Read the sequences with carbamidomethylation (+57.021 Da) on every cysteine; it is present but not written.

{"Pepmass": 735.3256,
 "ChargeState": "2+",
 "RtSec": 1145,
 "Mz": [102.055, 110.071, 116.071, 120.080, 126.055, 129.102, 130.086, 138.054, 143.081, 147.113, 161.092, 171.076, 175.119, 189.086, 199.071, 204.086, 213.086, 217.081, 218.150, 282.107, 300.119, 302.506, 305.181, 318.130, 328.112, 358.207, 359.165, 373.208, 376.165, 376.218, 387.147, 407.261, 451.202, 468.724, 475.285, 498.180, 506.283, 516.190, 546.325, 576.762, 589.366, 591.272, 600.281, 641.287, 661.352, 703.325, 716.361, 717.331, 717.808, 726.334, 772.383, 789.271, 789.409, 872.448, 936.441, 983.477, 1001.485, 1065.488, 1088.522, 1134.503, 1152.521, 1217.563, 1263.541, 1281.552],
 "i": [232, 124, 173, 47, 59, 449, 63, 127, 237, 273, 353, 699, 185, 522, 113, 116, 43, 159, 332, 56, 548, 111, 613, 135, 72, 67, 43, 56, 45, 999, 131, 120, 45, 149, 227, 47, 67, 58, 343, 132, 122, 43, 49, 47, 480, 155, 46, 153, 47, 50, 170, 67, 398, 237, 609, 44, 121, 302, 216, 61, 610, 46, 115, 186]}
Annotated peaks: y1 = 147.11 | y2 = 218.15 | y3 = 305.18 | y4 = 376.22 | y5 = 475.29 | y6 = 546.33 | y7 = 661.35 | y8 = 789.41 | y9 = 936.44 | y9^2+ = 468.72 | y10 = 1065.49 | y11 = 1152.52 | y11^2+ = 576.76 | y12 = 1281.55 | y12^2+ = 641.29 | b2 = 189.09 | b3 = 318.13 | y1-H2O = 129.10 | y1-NH3 = 130.09 | y4-H2O = 358.21 | y8-NH3 = 772.38 | y9-CH4SO = 872.45 | y10-CH4SO = 1001.49 | y11-CH4SO = 1088.52 | y11-H2O = 1134.50 | y12-CH4SO = 1217.56 | y12-H2O = 1263.54 | b2-H2O = 171.08 | b3-H2O = 300.12 | b4-H2O = 387.15 | b5-H2O = 516.19 | a2 = 161.09 | parent-CH4SO^2+ = 703.33 | internal ES-H2O = 199.07 | internal ES = 217.08 | imm(E) = 102.06
Rank 1: STESEM[Oxidation]QDAVASAK
Reliability: almost certain, 99%
Modified residues: oxidation on M6; Monoisotopic mass: 1468.6352 Da; Bond coverage: 12 of 13; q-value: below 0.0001

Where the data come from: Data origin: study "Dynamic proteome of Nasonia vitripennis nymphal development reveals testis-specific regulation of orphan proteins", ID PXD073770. The sample was sourced from Nasonia vitripennis. Digestion enzyme: trypsin. The instrument in this experiment was Q Exactive HF.